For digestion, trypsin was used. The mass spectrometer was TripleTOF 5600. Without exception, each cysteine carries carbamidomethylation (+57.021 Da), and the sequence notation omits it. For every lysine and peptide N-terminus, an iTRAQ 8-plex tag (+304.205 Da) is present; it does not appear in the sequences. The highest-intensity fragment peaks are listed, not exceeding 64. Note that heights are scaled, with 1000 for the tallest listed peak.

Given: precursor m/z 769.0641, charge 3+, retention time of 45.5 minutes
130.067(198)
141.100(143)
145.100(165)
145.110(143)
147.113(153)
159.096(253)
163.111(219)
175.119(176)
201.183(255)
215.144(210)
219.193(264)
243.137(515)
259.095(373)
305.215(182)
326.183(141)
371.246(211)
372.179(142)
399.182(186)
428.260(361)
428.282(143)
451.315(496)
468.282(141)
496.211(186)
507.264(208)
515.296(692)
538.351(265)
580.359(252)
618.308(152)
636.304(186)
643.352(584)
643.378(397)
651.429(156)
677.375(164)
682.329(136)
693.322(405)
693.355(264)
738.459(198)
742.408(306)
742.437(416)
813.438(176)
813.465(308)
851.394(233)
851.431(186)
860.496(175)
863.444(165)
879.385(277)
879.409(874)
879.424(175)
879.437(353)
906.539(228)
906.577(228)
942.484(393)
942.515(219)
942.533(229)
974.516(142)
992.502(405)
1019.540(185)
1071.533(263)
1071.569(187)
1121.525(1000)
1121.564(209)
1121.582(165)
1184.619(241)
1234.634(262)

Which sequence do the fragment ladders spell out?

Precursor at m/z 769.0641 and 3+, hence neutral mass 2304.170 Da.

y ladder, read from the C-terminal end, beginning with water plus a proton (19.018):
y1 175.119: +156.101 = R
y3 371.246: +196.127 = a gap (could be P + V, in either order)
y4 428.260: +57.014 = G
y5 515.296: +87.036 = S
y6 643.352: +128.056 = Q
y7 742.408: +99.056 = V
y8 813.465: +71.057 = A
y9 942.515: +129.050 = E
From: last y ion; to: whole peptide (MH+); difference: 1362.66 = a gap (residues unknown)

The b-ion series, read from the N-terminus, with a start of 1.007 (one proton):
b2 507.264: +506.257 = a gap (could be D + S, after taking off the terminal +304.21, in either order)
b3 636.304: +129.040 = E
b4 693.322: +57.018 = G
b5 879.409: +186.087 = W
b6 992.502: +113.093 = L/I
b7 1121.525: +129.023 = E

b 1121.525 plus y 942.515 differs from the neutral mass plus two protons by 242.15 = a gap (could be E + L/I, in either order)

Result: <506.257>EGWLE<242.15>EAVQSG<196.127>R, incomplete where a mass is shown. Read L as L or I.

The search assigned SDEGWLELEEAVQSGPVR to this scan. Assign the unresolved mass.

The gap of 506.257 is (itraq8)-SD, calculated 506.264.
The gap of 242.15 is LE, calculated 242.127.
The gap of 196.127 is PV, calculated 196.121.
Total: 2304.154 Da calculated, 2304.170 Da from the precursor.

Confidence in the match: secure, 99%
Annotation: 175.119 = y1, 371.246 = y3, 428.260 = y4, 507.264 = b2, 515.296 = y5, 618.308 = b3-H2O, 636.304 = b3, 643.352 = y6, 693.322 = b4, 742.408 = y7, 813.465 = y8, 879.409 = b5, 942.515 = y9, 992.502 = b6, 1071.533 = y10, 1121.525 = b7, 1184.619 = y11, 1234.634 = b8